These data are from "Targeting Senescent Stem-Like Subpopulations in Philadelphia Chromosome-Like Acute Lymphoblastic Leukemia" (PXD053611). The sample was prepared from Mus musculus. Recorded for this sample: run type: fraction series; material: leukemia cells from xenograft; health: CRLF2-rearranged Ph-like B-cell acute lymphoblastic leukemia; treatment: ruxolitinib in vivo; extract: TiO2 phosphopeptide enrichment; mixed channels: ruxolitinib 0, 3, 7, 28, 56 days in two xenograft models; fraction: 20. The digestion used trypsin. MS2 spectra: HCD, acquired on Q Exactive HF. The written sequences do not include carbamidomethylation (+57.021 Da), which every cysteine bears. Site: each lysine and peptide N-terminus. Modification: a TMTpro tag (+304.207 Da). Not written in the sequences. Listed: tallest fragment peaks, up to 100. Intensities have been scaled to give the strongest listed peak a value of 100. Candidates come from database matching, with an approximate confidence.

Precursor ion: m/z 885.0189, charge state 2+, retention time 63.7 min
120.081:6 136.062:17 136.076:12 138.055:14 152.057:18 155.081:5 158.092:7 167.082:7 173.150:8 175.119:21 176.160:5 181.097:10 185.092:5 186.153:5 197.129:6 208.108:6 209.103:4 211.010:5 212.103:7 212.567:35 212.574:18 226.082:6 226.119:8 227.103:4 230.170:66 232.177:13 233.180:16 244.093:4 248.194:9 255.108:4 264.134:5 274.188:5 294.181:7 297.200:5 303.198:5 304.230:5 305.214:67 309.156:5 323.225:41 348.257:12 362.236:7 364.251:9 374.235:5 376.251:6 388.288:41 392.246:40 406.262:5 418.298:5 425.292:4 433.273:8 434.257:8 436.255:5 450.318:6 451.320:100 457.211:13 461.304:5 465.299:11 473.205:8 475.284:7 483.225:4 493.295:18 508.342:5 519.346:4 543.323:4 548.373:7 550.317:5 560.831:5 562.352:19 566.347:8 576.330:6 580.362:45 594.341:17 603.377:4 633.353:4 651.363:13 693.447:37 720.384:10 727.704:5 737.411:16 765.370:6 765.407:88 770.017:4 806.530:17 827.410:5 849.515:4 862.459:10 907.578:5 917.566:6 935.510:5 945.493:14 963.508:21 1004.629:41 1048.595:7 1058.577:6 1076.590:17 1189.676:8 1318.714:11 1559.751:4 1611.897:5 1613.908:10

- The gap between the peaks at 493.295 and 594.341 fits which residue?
  Gap of 101.046 observed, consistent with residue mass 101.048 for threonine (T).

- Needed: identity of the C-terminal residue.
  K = lysine.

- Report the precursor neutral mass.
  1768.023 Da, from (m/z − 1.00728) × 2.

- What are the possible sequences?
  STTGNPTLLEK (confident, 99%)

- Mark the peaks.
  212.10 [int NP], 305.21 [whole tag], 364.25 [a(1)+], 392.25 [b(1)+], 451.32 [y(1)+], 465.30 [a(2)+], 475.28 [b(2)-H2O+], 493.30 [b(2)+], 562.35 [y(2)-H2O+], 566.35 [a(3)+], 576.33 [b(3)-H2O+], 580.36 [y(2)+], 594.34 [b(3)+], 633.35 [b(4)-H2O+], 651.36 [b(4)+], 693.45 [y(3)+], 737.41 [a(5)+], 765.41 [b(5)+], 806.53 [y(4)+], 862.46 [b(6)+], 907.58 [y(5)+], 935.51 [a(7)+], 945.49 [b(7)-H2O+], 963.51 [b(7)+], 1004.63 [y(6)+], 1048.60 [a(8)+], 1058.58 [b(8)-H2O+], 1076.59 [b(8)+], 1189.68 [b(9)+], 1318.71 [b(10)+]

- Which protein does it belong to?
  Nucleolar protein 8 (Nol8, Q3UHX0), residues 109 to 119.

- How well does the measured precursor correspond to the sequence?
  Calc. m/z 885.0187, error +0.3 ppm.

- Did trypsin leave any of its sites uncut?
  There are none.